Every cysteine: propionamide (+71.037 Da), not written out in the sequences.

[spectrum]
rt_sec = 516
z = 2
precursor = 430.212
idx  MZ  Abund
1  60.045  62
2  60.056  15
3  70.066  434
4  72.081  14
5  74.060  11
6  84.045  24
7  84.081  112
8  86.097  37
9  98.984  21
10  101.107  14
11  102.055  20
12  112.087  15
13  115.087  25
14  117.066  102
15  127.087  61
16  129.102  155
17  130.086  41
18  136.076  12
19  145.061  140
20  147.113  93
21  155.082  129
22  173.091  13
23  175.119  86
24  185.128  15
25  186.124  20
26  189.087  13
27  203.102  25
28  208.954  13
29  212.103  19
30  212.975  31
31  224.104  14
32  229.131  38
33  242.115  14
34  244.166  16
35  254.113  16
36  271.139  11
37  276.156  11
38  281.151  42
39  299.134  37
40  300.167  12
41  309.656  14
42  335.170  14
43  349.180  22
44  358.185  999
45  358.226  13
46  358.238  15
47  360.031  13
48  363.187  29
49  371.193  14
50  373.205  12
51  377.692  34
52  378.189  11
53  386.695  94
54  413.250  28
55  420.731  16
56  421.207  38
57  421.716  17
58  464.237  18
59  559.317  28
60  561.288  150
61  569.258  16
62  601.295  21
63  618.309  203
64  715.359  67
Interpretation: SGPGPTSEK
Estimated confidence: very high, 99%
PTMs: none | Chemical formula: C35H58N10O15 | Matched intensity: 84% | Bonds covered: 8 of 8 | Taxon: Bos taurus
Peak labels: 60.045 -> a1; 70.066 -> Imm-P; 74.060 -> Imm-T; 84.045 -> Imm-E-H2O; 84.081 -> Imm-K-NH3; 101.107 -> Imm-K; 102.055 -> Imm-E; 117.066 -> a2; 127.087 -> int(GP-CO); 129.102 -> y1-H2O; 130.086 -> y1-NH3; 145.061 -> b2; 147.113 -> y1; 155.082 -> int(GP); 189.087 -> int(TS); 212.103 -> int(GPG); 224.104 -> b3-H2O; 242.115 -> b3; 271.139 -> a4; 276.156 -> y2; 281.151 -> y5^2; 299.134 -> b4; 309.656 -> y6^2; 349.180 -> y7-H2O^2; 358.185 -> y7^2; 363.187 -> y3; 377.692 -> y8-H2O^2; 386.695 -> y8^2; 421.207 -> prec-H2O^2; 464.237 -> y4; 561.288 -> y5; 569.258 -> int(PGPTSE); 618.309 -> y6; 715.359 -> y7

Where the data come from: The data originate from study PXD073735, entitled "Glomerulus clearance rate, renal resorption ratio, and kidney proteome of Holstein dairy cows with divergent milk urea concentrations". The sample was taken from Bos taurus. Sample details: strain: German Holstein; material: kidney cortex and medulla; medium: total mixed ration, 15% crude protein. The protease used was trypsin. Spectrometer: Q Exactive HF.